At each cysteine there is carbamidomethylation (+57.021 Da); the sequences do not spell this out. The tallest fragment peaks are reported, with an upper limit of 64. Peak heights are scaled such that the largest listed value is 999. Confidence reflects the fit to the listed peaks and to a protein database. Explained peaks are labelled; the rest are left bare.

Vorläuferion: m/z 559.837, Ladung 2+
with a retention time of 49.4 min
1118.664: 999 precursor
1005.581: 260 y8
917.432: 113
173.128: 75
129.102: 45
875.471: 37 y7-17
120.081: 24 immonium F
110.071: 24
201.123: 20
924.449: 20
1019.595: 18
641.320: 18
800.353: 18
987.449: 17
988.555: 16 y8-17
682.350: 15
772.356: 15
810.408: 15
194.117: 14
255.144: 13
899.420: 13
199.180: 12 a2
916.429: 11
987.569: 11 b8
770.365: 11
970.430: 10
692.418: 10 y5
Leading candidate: ILAERTFRL
ID confidence: 90%
Intensity explained: 74%
Bonds covered: 3 of 8
Source protein: TBC1 domain family member 8 (TBC1D8, O95759)
Residues: 879-887
Neutral mass: 1117.659 Da

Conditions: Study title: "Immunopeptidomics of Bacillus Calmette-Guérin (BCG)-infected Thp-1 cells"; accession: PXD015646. PMA-differentiated THP-1 cells infected with BCG-GFP; lysis, immunoprecipitation with W6/32 (HLA class I), acid elution, RP-HPLC cleanup into two pooled fractions (odd/even); nanoLC-MS/MS on Orbitrap Fusion Lumos, HCD, searched with no enzyme specificity. Conditions of this sample: organism: Homo sapiens infected with Mycobacterium bovis BCG; strain: THP-1; material: macrophage-like cells (PMA-differentiated); treatment: infection with BCG-GFP; extract: HLA class I-bound peptides (W6/32 immunoprecipitation); fraction: pooled even HPLC fractions. These are peptides measured without any protease digest. Instrument used: Orbitrap Fusion Lumos.